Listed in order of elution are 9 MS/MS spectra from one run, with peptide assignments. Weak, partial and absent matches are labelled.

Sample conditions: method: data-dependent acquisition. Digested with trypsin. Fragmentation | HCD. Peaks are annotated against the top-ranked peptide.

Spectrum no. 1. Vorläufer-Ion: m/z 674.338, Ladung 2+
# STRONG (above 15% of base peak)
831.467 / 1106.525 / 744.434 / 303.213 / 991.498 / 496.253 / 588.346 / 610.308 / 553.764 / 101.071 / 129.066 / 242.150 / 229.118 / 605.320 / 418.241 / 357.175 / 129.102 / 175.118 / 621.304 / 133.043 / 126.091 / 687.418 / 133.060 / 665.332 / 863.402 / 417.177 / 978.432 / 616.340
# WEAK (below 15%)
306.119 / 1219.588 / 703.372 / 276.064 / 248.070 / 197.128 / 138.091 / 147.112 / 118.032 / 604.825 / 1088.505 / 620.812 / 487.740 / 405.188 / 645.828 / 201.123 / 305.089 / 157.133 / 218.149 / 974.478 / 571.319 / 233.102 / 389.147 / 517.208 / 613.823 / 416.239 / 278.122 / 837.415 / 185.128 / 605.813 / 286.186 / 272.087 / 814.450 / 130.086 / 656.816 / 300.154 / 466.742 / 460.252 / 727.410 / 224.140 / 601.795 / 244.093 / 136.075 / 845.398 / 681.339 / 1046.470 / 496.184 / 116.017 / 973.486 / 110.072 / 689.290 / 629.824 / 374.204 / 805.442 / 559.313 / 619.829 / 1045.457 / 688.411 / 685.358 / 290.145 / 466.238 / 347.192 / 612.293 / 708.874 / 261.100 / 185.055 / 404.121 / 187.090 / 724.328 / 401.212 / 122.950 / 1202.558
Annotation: 101.071 (a2); 126.091 (imm(K(ac)-NH3)); 129.066 (b2); 129.102 (y1-H2O); 130.086 (y1-NH3); 133.043 (imm(C(cam))); 147.112 (y1); 157.133 (AL-CO internal); 185.128 (AL internal); 201.123 (LD-CO internal); 224.140 (b3-H2O); 229.118 (LD internal); 242.150 (b3); 248.070 (C[+57.0215]S internal); 276.064 (DC[+57.0215] internal); 286.186 (y2-NH3); 300.154 (ALD internal); 303.213 (y2); 305.089 (C[+57.0215]SG internal); 357.175 (b4); 389.147 (LDC[+57.0215] internal); 401.212 (y3-NH3); 416.239 (y7++); 418.241 (y3); 487.740 (y8-NH3++); 496.253 (y8++); 517.208 (b5); 553.764 (y9++); 571.319 (y4-NH3); 588.346 (y4); 601.795 (y10-NH3++); 610.308 (y10++); 645.828 (y11++); 665.332 (precursor-H2O++); 687.418 (y5); 727.410 (y6-NH3); 744.434 (y6); 831.467 (y7); 973.486 (y8-H2O); 974.478 (y8-NH3); 991.498 (y8); 1045.457 (b10); 1088.505 (y9-H2O); 1106.525 (y9)
Best match: GALDC[+57.0215]SGVK[+42.0106]DRK
P(correct): 90%
Calculated mass: 1346.6612 Da | Share of listed intensity explained: 73% | Cleavages seen: 11 of 11 | Precursor neutral mass: 1346.661 Da | Order not fixed by the main ion series: none

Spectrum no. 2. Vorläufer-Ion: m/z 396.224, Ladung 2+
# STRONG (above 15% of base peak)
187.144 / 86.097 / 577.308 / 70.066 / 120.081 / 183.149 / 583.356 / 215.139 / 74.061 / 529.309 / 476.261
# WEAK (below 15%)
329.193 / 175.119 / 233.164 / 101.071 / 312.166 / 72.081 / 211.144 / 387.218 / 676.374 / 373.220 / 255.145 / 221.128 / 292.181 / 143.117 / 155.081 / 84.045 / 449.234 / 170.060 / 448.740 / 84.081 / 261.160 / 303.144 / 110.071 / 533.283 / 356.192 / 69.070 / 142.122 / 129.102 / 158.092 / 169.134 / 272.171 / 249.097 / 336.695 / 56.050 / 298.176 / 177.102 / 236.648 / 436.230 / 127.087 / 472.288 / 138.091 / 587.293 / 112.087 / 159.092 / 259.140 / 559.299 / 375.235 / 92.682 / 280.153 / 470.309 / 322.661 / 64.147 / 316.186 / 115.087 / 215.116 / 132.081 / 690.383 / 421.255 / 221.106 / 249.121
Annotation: 70.066 (imm(P)); 74.061 (a1); 86.097 (imm(L/I)); 112.087 (imm(R-NH3)); 120.081 (imm(F)); 127.087 (GP-CO internal); 155.081 (GP internal); 158.092 (y1-NH3); 175.119 (y1); 187.144 (a2); 215.139 (b2); 221.128 (TF-CO internal); 249.121 (TF internal); 255.145 (y2-NH3); 272.171 (y2); 280.153 (y5-H2O++); 298.176 (b3-H2O); 312.166 (y3-NH3); 316.186 (b3); 329.193 (y3); 336.695 (y6-H2O++); 387.218 (precursor-H2O++); 476.261 (y4); 559.299 (y5-H2O); 577.308 (y5)
Best match: TLTFGPR
P(correct): 99%
Calculated mass: 790.4337 Da | Share of listed intensity explained: 66% | Cleavages seen: 5 of 6 | Precursor neutral mass: 790.433 Da | Order not fixed by the main ion series: T1-L2

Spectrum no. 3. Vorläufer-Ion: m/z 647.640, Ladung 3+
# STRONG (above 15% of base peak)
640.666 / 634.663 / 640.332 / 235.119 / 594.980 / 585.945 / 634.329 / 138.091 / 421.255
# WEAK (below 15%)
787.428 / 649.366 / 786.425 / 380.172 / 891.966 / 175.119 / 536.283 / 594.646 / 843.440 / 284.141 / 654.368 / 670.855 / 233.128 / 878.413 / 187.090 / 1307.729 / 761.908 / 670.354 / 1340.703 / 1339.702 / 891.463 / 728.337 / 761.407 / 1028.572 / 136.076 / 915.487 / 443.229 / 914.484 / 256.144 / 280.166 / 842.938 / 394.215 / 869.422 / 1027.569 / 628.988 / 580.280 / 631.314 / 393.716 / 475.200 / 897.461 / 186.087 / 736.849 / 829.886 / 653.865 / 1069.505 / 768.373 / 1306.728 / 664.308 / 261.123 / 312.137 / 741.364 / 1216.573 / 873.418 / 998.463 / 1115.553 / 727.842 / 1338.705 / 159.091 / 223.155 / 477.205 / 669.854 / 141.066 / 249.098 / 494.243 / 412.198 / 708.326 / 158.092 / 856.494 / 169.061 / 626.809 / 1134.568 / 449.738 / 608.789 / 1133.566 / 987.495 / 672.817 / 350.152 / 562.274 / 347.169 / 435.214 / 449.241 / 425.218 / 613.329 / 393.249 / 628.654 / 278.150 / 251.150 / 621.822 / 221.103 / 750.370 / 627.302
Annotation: 158.092 (a2); 159.091 (imm(W)); 169.061 (b2-NH3); 175.119 (y1); 186.087 (b2); 347.169 (y3); 435.214 (y7++); 585.945 (y14+++); 608.789 (y10++); 631.314 (y5); 664.308 (y11-NH3++); 672.817 (y11++); 727.842 (y12-H2O++); 728.337 (y12-NH3++); 736.849 (y12++); 750.370 (y6-H2O); 768.373 (y6); 829.886 (y13++); 869.422 (y7); 878.413 (y14++); 998.463 (y8); 1069.505 (y9); 1216.573 (y10)
Best match: ANPWQQFAETHNK[+42.0106]GDR
P(correct): 40%
Close rivals: none of these, 60%
Precursor neutral mass: 1939.898 Da

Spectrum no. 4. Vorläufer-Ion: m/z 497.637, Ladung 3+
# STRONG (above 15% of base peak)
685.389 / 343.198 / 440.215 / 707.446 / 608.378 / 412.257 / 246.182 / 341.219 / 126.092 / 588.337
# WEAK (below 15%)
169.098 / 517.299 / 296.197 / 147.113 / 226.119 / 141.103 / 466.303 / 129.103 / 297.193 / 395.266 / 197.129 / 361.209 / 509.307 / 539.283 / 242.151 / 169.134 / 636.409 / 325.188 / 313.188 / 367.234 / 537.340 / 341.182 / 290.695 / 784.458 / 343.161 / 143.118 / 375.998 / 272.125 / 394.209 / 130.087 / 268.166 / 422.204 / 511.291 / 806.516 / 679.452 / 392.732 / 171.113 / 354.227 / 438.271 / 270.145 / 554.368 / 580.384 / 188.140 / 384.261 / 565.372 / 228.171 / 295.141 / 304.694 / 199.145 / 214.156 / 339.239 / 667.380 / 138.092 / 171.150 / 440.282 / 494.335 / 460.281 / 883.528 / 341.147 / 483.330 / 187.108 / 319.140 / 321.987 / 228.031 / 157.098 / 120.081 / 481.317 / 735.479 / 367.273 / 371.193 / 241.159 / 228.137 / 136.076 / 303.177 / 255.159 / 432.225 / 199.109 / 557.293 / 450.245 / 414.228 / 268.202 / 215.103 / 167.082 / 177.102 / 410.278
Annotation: 126.092 (imm(K(ac)-NH3)); 129.103 (y1-H2O); 130.087 (y1-NH3); 141.103 (AP-CO internal); 143.118 (a2); 147.113 (y1); 157.098 (GV internal); 169.098 (AP internal); 169.134 (PV-CO internal); 171.113 (b2); 171.150 (VV-CO internal); 187.108 (VD-CO internal); 197.129 (PV internal); 199.145 (VV internal); 214.156 (AK[+42.0106]-CO internal); 215.103 (VD internal); 226.119 (PAG internal); 228.137 (AGV internal); 228.171 (y2-H2O); 242.151 (AK[+42.0106] internal); 246.182 (y2); 255.159 (b5++); 268.166 (APV internal); 272.125 (GVD internal); 296.197 (PVV internal); 304.694 (b6++); 313.188 (AK[+42.0106]A internal); 325.188 (VPAG internal); 341.219 (b3); 343.161 (AGVD internal); 343.198 (y7++); 354.227 (b7++); 361.209 (y3); 367.234 (APVV internal); 371.193 (GVDV internal); 384.261 (a4); 392.732 (y8++); 395.266 (PVVV internal); 412.257 (b4); 438.271 (K[+42.0106]APV internal); 440.215 (PAGVD internal); 460.281 (y4); 481.317 (a5); 509.307 (b5); 517.299 (y5); 539.283 (PAGVDV internal); 580.384 (a6); 588.337 (y6); 608.378 (b6); 667.380 (y7-H2O); 679.452 (a7); 685.389 (y7); 707.446 (b7); 784.458 (y8); 806.516 (b8); 883.528 (y9)
Best match: VAK[+42.0106]APVVVPAGVDVK
P(correct): 55%
Close rivals: [+42.0106]-VAKAPVVVPAGVDVK, 30%; none of these, 15%
The site of the modification is ambiguous.
Precursor neutral mass: 1489.889 Da

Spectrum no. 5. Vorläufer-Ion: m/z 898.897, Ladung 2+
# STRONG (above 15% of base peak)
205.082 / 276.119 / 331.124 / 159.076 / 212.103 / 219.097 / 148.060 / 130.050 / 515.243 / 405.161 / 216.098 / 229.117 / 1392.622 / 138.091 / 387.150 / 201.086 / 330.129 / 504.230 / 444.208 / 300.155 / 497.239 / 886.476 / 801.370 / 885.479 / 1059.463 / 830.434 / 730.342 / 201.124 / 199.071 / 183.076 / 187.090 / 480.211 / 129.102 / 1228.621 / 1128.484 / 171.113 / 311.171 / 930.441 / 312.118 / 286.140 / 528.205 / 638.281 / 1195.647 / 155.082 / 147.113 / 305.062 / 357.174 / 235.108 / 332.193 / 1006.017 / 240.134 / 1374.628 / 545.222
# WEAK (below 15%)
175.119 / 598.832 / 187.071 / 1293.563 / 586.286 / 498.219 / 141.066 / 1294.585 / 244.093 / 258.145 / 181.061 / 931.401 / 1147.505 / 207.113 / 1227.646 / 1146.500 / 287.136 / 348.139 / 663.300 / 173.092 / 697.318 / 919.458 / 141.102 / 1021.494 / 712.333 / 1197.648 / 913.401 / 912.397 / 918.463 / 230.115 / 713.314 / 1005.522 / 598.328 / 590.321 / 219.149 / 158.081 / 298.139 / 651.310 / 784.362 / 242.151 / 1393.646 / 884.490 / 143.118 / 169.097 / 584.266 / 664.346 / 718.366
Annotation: 130.050 (y1-H2O); 148.060 (y1); 199.071 (b2-NH3); 201.086 (y2-H2O); 216.098 (b2); 219.097 (y2); 287.136 (ASQ internal); 300.155 (DLA internal); 312.118 (AEE-H2O internal); 330.129 (AEE internal); 331.124 (b3); 357.174 (QDL internal); 387.150 (y3-H2O); 405.161 (y3); 444.208 (b4); 497.239 (b5-H2O); 498.219 (b5-NH3); 504.230 (y4); 515.243 (b5); 584.266 (b6-H2O); 651.310 (y5); 712.333 (b7-H2O); 713.314 (b7-NH3); 730.342 (b7); 784.362 (b8-NH3); 801.370 (b8); 912.397 (b9-H2O); 913.401 (b9-NH3); 1059.463 (b10); 1128.484 (b11-H2O); 1146.500 (b11); 1147.505 (b11 13C); 1293.563 (b12); 1374.628 (b13-H2O); 1392.622 (b13)
Best match: SQDLASQAEESFVE[+57.0215]AE
P(correct): 65%
Close rivals: SQDLASQAEESFVEAE[+57.0215], 5%; none of these, 30%
The site of the modification is ambiguous.
Precursor neutral mass: 1795.779 Da

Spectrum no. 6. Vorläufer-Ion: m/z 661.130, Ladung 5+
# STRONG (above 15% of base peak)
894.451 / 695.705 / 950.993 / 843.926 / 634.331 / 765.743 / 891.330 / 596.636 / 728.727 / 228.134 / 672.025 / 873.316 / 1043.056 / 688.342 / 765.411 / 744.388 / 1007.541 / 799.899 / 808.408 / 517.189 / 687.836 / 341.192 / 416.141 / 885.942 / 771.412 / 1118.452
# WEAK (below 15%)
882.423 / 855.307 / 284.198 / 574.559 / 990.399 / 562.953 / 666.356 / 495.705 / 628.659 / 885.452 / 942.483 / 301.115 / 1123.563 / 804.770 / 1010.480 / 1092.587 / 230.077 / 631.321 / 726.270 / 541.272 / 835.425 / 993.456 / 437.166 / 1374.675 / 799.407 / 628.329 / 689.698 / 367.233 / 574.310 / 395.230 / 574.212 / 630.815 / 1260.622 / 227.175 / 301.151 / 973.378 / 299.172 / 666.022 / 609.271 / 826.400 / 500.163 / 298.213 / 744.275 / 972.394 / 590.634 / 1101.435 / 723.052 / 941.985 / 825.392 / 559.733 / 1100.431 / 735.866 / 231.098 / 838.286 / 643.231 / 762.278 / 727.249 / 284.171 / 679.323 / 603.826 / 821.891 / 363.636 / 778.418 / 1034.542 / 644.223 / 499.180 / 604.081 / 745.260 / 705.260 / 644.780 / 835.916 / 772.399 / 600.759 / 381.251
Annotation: 227.175 (LL internal); 228.134 (VQ internal); 230.077 (ND internal); 231.098 (TE internal); 284.198 (VAL internal); 298.213 (ALL internal); 299.172 (QVA internal); 301.115 (b3); 301.151 (TAQ internal); 341.192 (y2); 416.141 (b4); 499.180 (b5-H2O); 500.163 (b5-NH3); 517.189 (b5); 541.272 (y4); 562.953 (y14+++); 574.212 (b6); 596.636 (y15+++); 630.815 (y10++); 631.321 (y10++ 13C); 634.331 (y16+++); 643.231 (b7-H2O); 672.025 (y17+++); 679.323 (y11-NH3++); 687.836 (y11++); 688.342 (y5); 695.705 (y18+++); 728.727 (y19+++); 735.866 (y12-NH3++); 744.275 (b8-H2O); 745.260 (b8-NH3); 771.412 (y20+++); 799.407 (y13-H2O++); 799.899 (y13-NH3++); 808.408 (y13++); 825.392 (y6); 843.926 (y14++); 873.316 (b9-H2O); 882.423 (y7); 885.452 (y15-H2O++); 885.942 (y15-NH3++); 891.330 (b9); 894.451 (y15++); 941.985 (y16-H2O++); 942.483 (y16-NH3++); 950.993 (y16++); 972.394 (b10-H2O); 973.378 (b10-NH3); 990.399 (b10); 993.456 (y8-NH3); 1007.541 (y17++); 1010.480 (y8); 1034.542 (y18-NH3++); 1043.056 (y18++); 1092.587 (y19++); 1101.435 (b11-NH3); 1118.452 (b11); 1123.563 (y9); 1260.622 (y10); 1374.675 (y11)
Best match: DANDTGSTEVQVALLTAQINHLQGHFAEH[+57.0215]K
P(correct): 60%
Close rivals: DANDTGSTEVQVALLTAQINHLQGHFAE[+57.0215]HK, 10%; none of these, 30%
The site of the modification is ambiguous.
Precursor neutral mass: 3300.614 Da

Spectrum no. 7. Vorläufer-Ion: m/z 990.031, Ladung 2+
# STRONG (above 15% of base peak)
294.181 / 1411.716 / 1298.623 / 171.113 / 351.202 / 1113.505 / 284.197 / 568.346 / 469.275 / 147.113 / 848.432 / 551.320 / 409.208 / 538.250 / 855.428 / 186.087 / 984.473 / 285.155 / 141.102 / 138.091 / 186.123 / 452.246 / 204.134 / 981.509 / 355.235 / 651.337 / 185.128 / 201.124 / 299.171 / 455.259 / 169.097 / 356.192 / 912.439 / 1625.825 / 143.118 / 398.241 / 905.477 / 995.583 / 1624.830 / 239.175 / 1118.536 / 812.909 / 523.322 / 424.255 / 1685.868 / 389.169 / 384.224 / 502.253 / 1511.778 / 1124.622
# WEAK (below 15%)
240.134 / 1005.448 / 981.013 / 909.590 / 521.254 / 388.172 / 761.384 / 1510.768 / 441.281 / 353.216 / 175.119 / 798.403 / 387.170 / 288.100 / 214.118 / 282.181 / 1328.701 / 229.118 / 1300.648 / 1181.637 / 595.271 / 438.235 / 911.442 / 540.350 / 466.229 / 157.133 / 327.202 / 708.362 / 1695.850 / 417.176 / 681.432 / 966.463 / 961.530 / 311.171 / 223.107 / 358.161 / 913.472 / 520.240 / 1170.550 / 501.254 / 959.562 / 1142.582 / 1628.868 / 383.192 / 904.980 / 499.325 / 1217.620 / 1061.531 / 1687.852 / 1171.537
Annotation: 143.118 (a2); 147.113 (y1); 157.133 (AI-CO internal); 171.113 (b2); 185.128 (AI internal); 186.087 (AN internal); 186.123 (NV-CO internal); 214.118 (NV internal); 284.197 (b3); 285.155 (ANV internal); 294.181 (y2); 299.171 (IAN internal); 327.202 (NVL internal); 355.235 (b4); 358.161 (IED internal); 398.241 (IANV internal); 409.208 (y3); 441.281 (a5); 452.246 (b5-NH3); 469.275 (b5); 520.240 (y4-H2O); 538.250 (y4); 540.350 (a6); 551.320 (b6-NH3); 568.346 (b6); 651.337 (y5); 681.432 (b7); 798.403 (y6); 812.909 (y13++); 848.432 (y14++); 855.428 (y7); 904.980 (y15++); 966.463 (y8-H2O); 981.013 (precursor-H2O++); 981.509 (precursor-NH3++); 984.473 (y8); 995.583 (b9); 1113.505 (y9); 1124.622 (b10); 1181.637 (b11); 1298.623 (y10); 1328.701 (b12); 1411.716 (y11); 1510.768 (y12); 1511.778 (y12 13C); 1624.830 (y13); 1625.825 (y13 13C); 1685.868 (b15); 1695.850 (y14)
Best match: VAIANVLK[+57.0215]EEGFIEDFK
P(correct): 70%
Close rivals: none of these, 30%
Precursor neutral mass: 1978.047 Da

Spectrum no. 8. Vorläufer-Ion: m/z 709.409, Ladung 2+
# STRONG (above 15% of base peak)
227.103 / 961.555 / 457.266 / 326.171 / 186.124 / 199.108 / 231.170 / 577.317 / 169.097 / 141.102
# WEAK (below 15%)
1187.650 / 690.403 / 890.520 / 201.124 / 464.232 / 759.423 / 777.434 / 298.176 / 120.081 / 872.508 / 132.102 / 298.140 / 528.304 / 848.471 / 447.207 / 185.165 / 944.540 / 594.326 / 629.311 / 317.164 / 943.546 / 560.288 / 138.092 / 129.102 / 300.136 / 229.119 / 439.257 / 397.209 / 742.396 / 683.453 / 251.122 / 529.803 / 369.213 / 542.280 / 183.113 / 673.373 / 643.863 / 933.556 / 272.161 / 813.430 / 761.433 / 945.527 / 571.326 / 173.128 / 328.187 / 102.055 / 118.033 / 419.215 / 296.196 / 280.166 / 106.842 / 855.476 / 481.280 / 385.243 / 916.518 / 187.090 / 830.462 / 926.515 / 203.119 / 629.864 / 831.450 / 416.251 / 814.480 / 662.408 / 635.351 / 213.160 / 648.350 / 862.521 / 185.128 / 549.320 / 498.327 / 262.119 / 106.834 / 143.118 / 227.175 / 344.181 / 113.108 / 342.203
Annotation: 102.055 (imm(E)); 120.081 (imm(F)); 132.102 (y1); 141.102 (AP-CO internal); 169.097 (AP internal); 173.128 (IS-CO internal); 183.113 (IS-H2O internal); 185.128 (LA internal); 199.108 (PE-CO internal); 201.124 (IS internal); 213.160 (y2-H2O); 227.103 (PE internal); 227.175 (II internal); 229.119 (EV internal); 231.170 (y2); 272.161 (SLA internal); 298.140 (APE internal); 326.171 (PEV internal); 342.203 (y3-H2O); 369.213 (SLAP internal); 385.243 (ISLA internal); 397.209 (APEV internal); 439.257 (y4-H2O); 447.207 (b3-NH3); 457.266 (y4); 464.232 (b3); 481.280 (b8++); 528.304 (y5); 529.803 (b9++); 549.320 (a4); 560.288 (b4-NH3); 577.317 (b4); 594.326 (b10++); 635.351 (b11-NH3++); 643.863 (b11++); 662.408 (a5); 673.373 (b5-NH3); 690.403 (b5); 759.423 (b6-H2O); 777.434 (b6); 862.521 (a7); 872.508 (b7-H2O); 890.520 (b7); 933.556 (a8); 943.546 (b8-H2O); 961.555 (b8); 1187.650 (b10)
Best match: [+57.0215]-FMKIISLAPEVL
P(correct): 40%
Close rivals: FMK[+57.0215]IISLAPEVL, 25%; none of these, 35%
The site of the modification is ambiguous.
Precursor neutral mass: 1416.803 Da

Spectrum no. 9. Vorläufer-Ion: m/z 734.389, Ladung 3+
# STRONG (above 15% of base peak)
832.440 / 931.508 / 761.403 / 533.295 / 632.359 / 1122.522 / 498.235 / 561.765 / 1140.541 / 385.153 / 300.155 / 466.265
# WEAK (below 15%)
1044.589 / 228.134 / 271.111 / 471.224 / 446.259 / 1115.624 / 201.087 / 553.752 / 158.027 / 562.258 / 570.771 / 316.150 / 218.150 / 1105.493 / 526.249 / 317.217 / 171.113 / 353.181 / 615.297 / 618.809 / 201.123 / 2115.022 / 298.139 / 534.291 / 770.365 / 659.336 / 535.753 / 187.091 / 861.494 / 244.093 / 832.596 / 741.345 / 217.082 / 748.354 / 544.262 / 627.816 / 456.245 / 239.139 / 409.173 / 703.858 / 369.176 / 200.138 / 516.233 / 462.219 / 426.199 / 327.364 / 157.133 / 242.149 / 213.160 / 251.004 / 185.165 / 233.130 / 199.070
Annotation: 171.113 (VA internal); 185.165 (IV-CO internal); 199.070 (SE-H2O internal); 200.138 (y2-H2O); 201.087 (AE internal); 201.123 (y2-NH3); 213.160 (IV internal); 217.082 (SE internal); 218.150 (y2); 242.149 (LQ internal); 244.093 (QD internal); 298.139 (EVS-H2O internal); 300.155 (ALN[+0.9840] internal); 316.150 (EVS internal); 317.217 (y3); 446.259 (y4); 466.265 (y9++); 533.295 (y5); 632.359 (y6); 761.403 (y7); 832.440 (y8); 931.508 (y9); 1044.589 (y10); 1115.624 (y11)
Best match: MALN[+0.9840]LQDK[+42.0106]QAIVAEVSEVAK isolated at M+1
P(correct): 60%
Close rivals: MALNLQ[+0.9840]DK[+42.0106]QAIVAEVSEVAK isolated at M+1, 15%; MALNLQDK[+42.0106]Q[+0.9840]AIVAEVSEVAK isolated at M+1, 10%
Precursor neutral mass: 2200.145 Da (M+1 peak)